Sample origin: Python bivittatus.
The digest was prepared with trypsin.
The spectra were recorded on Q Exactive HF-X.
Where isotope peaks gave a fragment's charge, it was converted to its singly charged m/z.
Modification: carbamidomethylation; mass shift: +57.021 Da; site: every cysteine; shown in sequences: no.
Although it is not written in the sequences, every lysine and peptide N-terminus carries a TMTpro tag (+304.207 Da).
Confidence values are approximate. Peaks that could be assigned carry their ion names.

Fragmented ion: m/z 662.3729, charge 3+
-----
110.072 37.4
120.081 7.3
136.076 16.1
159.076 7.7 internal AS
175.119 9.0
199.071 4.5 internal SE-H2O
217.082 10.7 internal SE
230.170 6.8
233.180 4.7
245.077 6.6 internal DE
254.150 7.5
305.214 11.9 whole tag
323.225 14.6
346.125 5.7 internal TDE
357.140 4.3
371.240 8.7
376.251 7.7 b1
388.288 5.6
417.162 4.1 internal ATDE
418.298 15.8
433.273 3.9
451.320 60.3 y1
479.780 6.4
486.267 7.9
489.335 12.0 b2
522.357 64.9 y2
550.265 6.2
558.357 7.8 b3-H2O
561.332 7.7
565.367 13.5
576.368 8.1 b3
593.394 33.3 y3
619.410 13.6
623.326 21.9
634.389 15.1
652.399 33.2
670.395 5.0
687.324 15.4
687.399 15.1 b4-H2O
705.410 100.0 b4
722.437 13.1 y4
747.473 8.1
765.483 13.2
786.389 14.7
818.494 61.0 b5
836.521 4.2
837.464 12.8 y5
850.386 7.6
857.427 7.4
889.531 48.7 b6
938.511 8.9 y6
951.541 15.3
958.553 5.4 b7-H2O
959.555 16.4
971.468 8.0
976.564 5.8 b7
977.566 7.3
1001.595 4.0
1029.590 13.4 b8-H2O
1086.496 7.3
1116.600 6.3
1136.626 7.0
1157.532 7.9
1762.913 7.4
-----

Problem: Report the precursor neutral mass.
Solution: Applying (m/z − 1.00728) × 3 yields 1984.097 Da.

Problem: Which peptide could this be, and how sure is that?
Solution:
1) ALSELASATDEAAK (99%)